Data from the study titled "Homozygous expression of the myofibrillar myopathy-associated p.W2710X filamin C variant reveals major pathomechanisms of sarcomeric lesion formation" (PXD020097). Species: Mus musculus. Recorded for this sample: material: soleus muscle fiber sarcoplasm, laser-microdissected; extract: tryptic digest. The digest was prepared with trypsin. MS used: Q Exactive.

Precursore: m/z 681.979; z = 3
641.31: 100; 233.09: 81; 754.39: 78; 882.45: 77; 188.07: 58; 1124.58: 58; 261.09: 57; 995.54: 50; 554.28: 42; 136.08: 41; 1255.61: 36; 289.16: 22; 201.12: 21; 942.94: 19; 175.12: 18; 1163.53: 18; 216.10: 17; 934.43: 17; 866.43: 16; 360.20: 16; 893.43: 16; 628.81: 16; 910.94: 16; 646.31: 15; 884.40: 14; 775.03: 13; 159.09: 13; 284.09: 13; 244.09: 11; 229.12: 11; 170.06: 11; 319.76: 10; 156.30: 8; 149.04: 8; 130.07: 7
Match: MEGDLNEMEIQLSH[+57.0215]ANR - 75%; else something else - 25%
Observed mass: 2042.915 Da
Annotation:
| m/z | ion |
|---|---|
| 175.12 | y1 |
| 201.12 | internal LS |
| 216.10 | internal NE-CO |
| 229.12 | internal DL |
| 233.09 | a2 |
| 244.09 | internal NE |
| 261.09 | b2 |
| 289.16 | y2 |
| 360.20 | y3 |
| 554.28 | y4 |
| 641.31 | y5 |
| 754.39 | y6 |
| 882.45 | y7 |
| 995.54 | y8 |
| 1124.58 | y9 |
| 1255.61 | y10 |